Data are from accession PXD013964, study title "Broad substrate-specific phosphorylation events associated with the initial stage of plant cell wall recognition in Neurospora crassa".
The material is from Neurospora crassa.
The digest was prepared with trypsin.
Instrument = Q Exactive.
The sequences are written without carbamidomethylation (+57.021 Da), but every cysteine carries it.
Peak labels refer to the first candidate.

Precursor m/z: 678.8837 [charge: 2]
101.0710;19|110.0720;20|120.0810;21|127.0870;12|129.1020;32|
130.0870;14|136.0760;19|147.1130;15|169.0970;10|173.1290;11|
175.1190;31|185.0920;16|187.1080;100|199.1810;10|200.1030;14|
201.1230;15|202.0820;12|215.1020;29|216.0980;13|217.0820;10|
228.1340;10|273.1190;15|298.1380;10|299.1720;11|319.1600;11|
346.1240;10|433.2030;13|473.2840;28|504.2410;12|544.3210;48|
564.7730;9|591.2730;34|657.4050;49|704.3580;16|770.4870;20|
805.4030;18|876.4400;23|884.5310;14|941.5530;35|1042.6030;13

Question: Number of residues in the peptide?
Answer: 14 amino acid residues.

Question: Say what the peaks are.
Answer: 175.1190 is y1 +R, 473.2840 is y5, 544.3210 is y6 +A, 657.4050 is y7 +L, 770.4870 is y8 +L, 884.5310 is y9 +N, 941.5530 is y10 +G, 1042.6030 is y11 +T, 201.1230 is b2 +LS, 298.1380 is b3-17, 173.1290 is a2, 200.1030 is int(AGA), 228.1340 is int(GAV), 273.1190 is int(NTG), 299.1720 is int(AGAV)

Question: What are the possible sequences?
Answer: LSNTGNLLAGAVAR
Confidence: 99%

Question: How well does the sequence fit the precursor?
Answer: With a calculated m/z of 678.8833, the error comes to +0.5 ppm.

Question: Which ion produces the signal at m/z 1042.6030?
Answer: The ion y11 gives the peak at m/z 1042.6030; it corresponds to the last 11 residues (TGNLLAGAVAR), charge 1+.

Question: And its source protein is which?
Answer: Mitochondrial glycine transporter (mic-13, Q96U08), residues 130 to 143.